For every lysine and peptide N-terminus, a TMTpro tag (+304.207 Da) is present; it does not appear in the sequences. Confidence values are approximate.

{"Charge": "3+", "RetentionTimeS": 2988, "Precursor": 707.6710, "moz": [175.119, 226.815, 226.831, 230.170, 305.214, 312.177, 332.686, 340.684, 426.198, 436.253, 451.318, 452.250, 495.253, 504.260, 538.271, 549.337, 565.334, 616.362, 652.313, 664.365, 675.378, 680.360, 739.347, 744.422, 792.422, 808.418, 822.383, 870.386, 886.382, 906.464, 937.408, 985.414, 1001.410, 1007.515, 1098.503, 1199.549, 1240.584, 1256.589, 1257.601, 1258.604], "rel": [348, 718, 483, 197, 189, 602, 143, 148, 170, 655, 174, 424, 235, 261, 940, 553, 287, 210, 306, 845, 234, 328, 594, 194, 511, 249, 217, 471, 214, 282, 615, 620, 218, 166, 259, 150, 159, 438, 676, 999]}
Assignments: 175.119 = y_1; 312.177 = y_2; 538.271 = y_4; 652.313 = y_5; 739.347 = y_6; 886.382 = y_7; 1001.410 = y_8; 436.253 = b_1; 549.337 = b_2; 664.365 = b_3; 792.422 = b_4; 906.464 = b_5; 1007.515 = b_6; 822.383 = y_7-CH4SO; 937.408 = y_8-CH4SO; 305.214 = cleaved tag
Sequence: MIDQNTLDM(+15.99)SNPEHR - 0.99
Modifications: oxidation on M9 | Calculated monoisotopic mass: 2119.9951 Da | Intensity explained: 47% | Stretches of unproven order: P12-E13

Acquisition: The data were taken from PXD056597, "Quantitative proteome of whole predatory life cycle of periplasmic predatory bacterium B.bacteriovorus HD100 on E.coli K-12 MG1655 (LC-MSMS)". The specimen is from Bdellovibrio bacteriovorus HD100. Conditions of this sample: strain: HD100 and K-12 MG1655; material: cell pellet; genotype: wild type; medium: Ca/HEPES buffer. Proteins were cut into peptides with trypsin. Spectra from Orbitrap Fusion Lumos.